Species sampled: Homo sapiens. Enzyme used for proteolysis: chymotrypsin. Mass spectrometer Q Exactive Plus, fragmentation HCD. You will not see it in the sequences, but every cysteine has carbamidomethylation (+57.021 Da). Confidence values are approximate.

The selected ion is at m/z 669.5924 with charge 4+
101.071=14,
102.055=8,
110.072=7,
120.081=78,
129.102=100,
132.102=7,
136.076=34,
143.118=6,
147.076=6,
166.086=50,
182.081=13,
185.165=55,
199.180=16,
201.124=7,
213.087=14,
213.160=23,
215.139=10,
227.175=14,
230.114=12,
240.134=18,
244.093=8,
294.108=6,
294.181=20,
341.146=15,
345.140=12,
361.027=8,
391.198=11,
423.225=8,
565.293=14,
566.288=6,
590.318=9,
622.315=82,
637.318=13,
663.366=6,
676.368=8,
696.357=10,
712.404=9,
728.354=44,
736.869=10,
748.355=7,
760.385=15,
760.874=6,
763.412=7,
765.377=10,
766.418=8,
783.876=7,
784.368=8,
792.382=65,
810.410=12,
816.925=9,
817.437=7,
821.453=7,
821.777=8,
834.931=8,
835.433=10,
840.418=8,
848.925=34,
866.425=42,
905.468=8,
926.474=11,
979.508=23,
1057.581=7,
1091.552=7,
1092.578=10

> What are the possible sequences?
KM(+15.99)GNLDNRIANPDQLLTQDVEKF
Confidence in the match: secure, 99%
Other contenders: n/a

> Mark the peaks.
101.071 [immonium Q]; 102.055 [immonium E]; 120.081 [immonium F]; 166.086 [y1]; 199.180 [int. LL-CO]; 213.087 [int. PD]; 215.139 [int. LT]; 227.175 [int. LL]; 230.114 [int. TQ]; 244.093 [int. DQ]; 294.181 [y2]; 341.146 [int. PDQ]; 345.140 [int. TQD]; 423.225 [y3]; 565.293 [b10^2]; 566.288 [b15^3]; 622.315 [b11^2]; 637.318 [y5]; 728.354 [b13^2]; 748.355 [y6-NH3]; 765.377 [y6]; 783.876 [b14-NH3^2]; 792.382 [b14^2]; 840.418 [b15-NH3^2]; 848.925 [b15^2]; 866.425 [y7]; 905.468 [b16^2]; 979.508 [y8]

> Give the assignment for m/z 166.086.
At m/z 166.086: y1, corresponding to the last residue (F), charge 1+.

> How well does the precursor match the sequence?
Against the calculated m/z of 669.5919, the error is +0.8 ppm.

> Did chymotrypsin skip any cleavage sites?
Total missed: 3 (after L5, L15 and L16).